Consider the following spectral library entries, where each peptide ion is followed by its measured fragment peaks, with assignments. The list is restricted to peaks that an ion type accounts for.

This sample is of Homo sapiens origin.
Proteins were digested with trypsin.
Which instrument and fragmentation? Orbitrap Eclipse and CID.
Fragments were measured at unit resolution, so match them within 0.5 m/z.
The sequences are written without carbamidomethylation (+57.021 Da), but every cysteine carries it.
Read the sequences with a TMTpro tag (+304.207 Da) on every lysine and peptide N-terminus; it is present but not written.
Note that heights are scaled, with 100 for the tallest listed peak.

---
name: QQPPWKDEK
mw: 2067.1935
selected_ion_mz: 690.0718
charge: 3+
mzs: [405.40, 433.35, 451.37, 533.49, 561.46, 562.40, 564.47, 580.52, 657.63, 706.08, 745.10, 754.51, 800.72, 809.53, 818.57, 941.60]
intensities: [4, 23, 12, 8, 55, 10, 12, 26, 8, 4, 38, 100, 5, 18, 11, 6]
assignment: ["a1", "b1", "y1", "a2", "b2", "b2 M+1", "y4++", "y2", "y5++", "y6++", "b7++", "y7++", "b8-H2O++", "b8++ or y8-H2O++", "y8++", "b5"]
Estimated confidence: 99%

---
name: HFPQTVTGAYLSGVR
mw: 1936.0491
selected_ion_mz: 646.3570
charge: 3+
mzs: [331.30, 407.86, 418.35, 442.36, 458.32, 507.91, 531.45, 558.43, 586.99, 589.48, 613.43, 622.47, 666.11, 675.09, 694.58, 695.57, 704.14, 739.53, 748.66, 760.73, 765.57, 795.16, 803.99, 822.66, 882.34, 923.68, 924.68, 1022.74, 1123.81]
intensities: [6, 34, 15, 18, 25, 28, 20, 18, 25, 73, 6, 38, 21, 38, 30, 7, 20, 11, 8, 10, 22, 11, 6, 65, 8, 100, 9, 19, 18]
assignment: ["y3", "b4++", "y4", "b1", "b5++", "b6++", "y5", "b7++", "b8++", "b2", "b9-H2O++", "b9++", "y13-H2O++", "y13++", "y6", "y6 M+1", "b10++", "y14-H2O++", "y14++", "b11++", "y7", "b12-H2O++", "b12++", "y8", "b14++", "y9", "y9 M+1", "y10", "y11"]
Estimated confidence: 99%

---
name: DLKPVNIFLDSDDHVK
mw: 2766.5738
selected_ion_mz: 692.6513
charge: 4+
mzs: [344.46, 401.91, 420.40, 451.40, 452.37, 483.48, 502.99, 550.49, 551.45, 560.40, 581.47, 616.89, 638.70, 669.42, 740.44, 768.79, 773.47, 783.73, 825.30, 882.99, 902.37, 983.98, 1041.48, 1119.68]
intensities: [19, 16, 13, 100, 13, 44, 33, 47, 11, 6, 11, 15, 33, 6, 55, 28, 30, 29, 19, 62, 22, 38, 79, 6]
assignment: ["y3++", "y4++", "b1", "y1", "y1 M+1", "b3++", "y6++", "y2", "y2 M+1", "y7++", "b5++", "y8++", "b6++", "y3-H2O", "b14+++", "b8++", "b15+++", "y15+++", "b9++", "b10++", "y13++", "b12++", "b13++", "y7"]
Estimated confidence: 99%

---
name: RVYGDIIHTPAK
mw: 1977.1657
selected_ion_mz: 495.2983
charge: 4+
mzs: [310.32, 360.87, 420.43, 448.31, 451.40, 452.42, 454.03, 504.82, 522.47, 561.50, 619.53, 620.43, 630.20, 680.71]
intensities: [100, 23, 51, 49, 57, 16, 82, 9, 25, 32, 70, 24, 42, 97]
assignment: ["y3++", "y4++", "b8+++", "b5++", "y1", "y1 M+1", "b9+++", "b6++", "y2", "b7++", "y3", "y3 M+1", "b8++", "b9++"]
Estimated confidence: 98%